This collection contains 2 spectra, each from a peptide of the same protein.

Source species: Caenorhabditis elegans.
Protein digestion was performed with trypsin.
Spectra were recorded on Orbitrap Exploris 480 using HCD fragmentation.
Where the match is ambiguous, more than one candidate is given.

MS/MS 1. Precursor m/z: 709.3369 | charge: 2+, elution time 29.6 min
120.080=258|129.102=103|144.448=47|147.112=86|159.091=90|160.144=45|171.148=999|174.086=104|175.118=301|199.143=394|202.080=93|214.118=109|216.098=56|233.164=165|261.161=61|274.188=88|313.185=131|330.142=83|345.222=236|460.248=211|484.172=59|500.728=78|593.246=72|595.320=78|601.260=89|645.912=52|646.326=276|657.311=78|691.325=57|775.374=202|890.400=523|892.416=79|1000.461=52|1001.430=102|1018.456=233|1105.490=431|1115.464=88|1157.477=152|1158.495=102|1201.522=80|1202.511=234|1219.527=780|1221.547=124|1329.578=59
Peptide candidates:
1. VVNSQDEWDAVR (confidence 99%)
Peak identities:
- 175.118: y1
- 274.188: y2
- 345.222: y3
- 460.248: y4
- 646.326: y5
- 775.374: y6
- 890.400: y7
- 1018.456: y8
- 1105.490: y9
- 1219.527: y10
- 199.143: b2
- 313.185: b3
- 1001.430: y8-NH3
- 500.728: y8-H2O++
- 1201.522: y10-H2O
- 1202.511: y10-NH3
- 601.260: y10-H2O++
- 171.148: a2
- 174.086: internal NS-CO
- 202.080: internal NS
- 214.118: internal VN
- 216.098: internal SQ
- 159.091: W immonium

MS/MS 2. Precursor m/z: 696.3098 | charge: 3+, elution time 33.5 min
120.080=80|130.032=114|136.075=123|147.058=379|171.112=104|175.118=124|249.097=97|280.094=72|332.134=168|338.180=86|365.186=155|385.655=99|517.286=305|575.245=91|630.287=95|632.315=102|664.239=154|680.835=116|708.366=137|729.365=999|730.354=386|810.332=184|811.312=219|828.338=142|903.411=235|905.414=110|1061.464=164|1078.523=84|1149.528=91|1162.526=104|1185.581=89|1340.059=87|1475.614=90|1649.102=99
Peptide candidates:
1. QHYHDFPTGTC[Propionamide]PDGWVR (confidence 90%)
Peak identities:
- 175.118: y1
- 517.286: y4
- 632.315: y5
- 729.365: y6
- 365.186: y6++
- 903.411: y7
- 1162.526: y10
- 630.287: y11++
- 828.338: b6
- 249.097: b2-NH3
- 664.239: b5-NH3
- 332.134: b5-H2O++
- 810.332: b6-H2O
- 811.312: b6-NH3
- 120.080: F immonium
- 136.075: Y immonium

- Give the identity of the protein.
  C-type lectin domain-containing protein (clec-266, H2KZ07).

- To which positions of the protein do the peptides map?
  QHYHDFPTGTCPDGWVR (84-100), VVNSQDEWDAVR (131-142).

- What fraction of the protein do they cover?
  covered=29; length=248 residues; coverage=12%